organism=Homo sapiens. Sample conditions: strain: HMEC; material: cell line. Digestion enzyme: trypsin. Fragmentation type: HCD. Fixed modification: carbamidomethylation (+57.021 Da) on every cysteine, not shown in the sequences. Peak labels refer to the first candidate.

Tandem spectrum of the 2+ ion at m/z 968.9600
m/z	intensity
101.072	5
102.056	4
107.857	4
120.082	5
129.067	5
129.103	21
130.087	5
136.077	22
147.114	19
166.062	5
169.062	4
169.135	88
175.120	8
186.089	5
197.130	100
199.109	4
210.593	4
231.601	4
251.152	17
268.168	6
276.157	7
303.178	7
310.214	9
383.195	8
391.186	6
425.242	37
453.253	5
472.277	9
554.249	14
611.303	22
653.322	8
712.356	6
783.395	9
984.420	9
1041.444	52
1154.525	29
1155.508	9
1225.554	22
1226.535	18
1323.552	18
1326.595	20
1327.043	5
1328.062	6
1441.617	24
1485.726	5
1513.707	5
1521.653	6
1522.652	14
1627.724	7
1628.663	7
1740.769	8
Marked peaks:
b2	197.130
a2	169.135
y9	1041.444
b4	425.242
y10	1154.525
imm. Y	136.077
y11	1225.554
b6	611.303
y1-H2O	129.103
y12	1326.595
y1	147.114
y4	554.249
y8	984.420
b3	310.214
b8	783.395
y5	653.322
y16	1740.769
y2	276.157
y15	1627.724
b7	712.356
y3	391.186
y1-NH3	130.087
imm. E	102.056
What it could be:
  PVIDADTALGTDDVYDEK (prob. 99%)
PTMs: none
Chemical formula: C83H129N19O34
Monoisotopic mass: 1935.8949 Da
Precursor error: +5.4 ppm
Backbone bonds with an ion: 13 of 17
From protein: Potassium voltage-gated channel subfamily KQT member 5 (KCNQ5, Q9NR82)
Location: 486-503
Taxon: Homo sapiens
Observed mass: 1935.905 Da
Residues whose order the peaks leave open: P1-V2, A5-D6, T11-D13